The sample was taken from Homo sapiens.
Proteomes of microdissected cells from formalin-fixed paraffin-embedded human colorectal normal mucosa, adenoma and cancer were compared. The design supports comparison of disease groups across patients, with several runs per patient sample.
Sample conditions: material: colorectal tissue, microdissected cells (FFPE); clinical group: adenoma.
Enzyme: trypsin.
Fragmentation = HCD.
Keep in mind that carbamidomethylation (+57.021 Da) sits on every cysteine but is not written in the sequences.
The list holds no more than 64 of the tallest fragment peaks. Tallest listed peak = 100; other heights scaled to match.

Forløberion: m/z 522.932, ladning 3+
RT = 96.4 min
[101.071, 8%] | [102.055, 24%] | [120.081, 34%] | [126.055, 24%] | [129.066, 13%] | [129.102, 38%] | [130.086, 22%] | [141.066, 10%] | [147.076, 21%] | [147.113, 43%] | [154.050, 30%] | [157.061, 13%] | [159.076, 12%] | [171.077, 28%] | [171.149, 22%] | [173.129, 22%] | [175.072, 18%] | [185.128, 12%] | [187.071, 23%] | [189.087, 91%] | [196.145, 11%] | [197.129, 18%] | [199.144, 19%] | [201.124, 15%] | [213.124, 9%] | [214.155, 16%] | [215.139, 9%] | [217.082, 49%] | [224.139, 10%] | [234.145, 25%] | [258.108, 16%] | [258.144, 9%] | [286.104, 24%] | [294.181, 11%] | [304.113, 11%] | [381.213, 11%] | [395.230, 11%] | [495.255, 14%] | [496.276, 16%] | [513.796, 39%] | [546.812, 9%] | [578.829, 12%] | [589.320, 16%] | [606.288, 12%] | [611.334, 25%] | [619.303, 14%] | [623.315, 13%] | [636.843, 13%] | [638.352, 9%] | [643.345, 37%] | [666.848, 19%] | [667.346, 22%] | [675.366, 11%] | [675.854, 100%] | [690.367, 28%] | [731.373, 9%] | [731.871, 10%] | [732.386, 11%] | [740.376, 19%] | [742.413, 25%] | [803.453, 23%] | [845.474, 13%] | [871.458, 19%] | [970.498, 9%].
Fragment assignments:
Q immonium: 101.071
E immonium: 102.055
F immonium: 120.081
y_1-H2O: 129.102
y_1-NH3: 130.086
y_1: 147.113
a_2: 189.087
b_2: 217.082
y_2: 234.145
y_3: 381.213
y_4: 495.255
y_9^2: 546.812
y_5-NH3: 606.288
y_10^2: 611.334
y_5: 623.315
y_11-H2O^2: 666.848
y_11-NH3^2: 667.346
y_11^2: 675.854
y_12-H2O^2: 731.373
y_12-H2O^2 M+1: 731.871
y_12^2: 740.376
Possible identities:
* SEEERLSIQNFSK (0.99)
Chemical formula: C66H107N19O25
Calculated monoisotopic mass: 1565.7686 Da
Explained intensity: 45%
Protein match: Retinoblastoma-associated protein (RB1, P06400)
Measured neutral mass: 1565.774 Da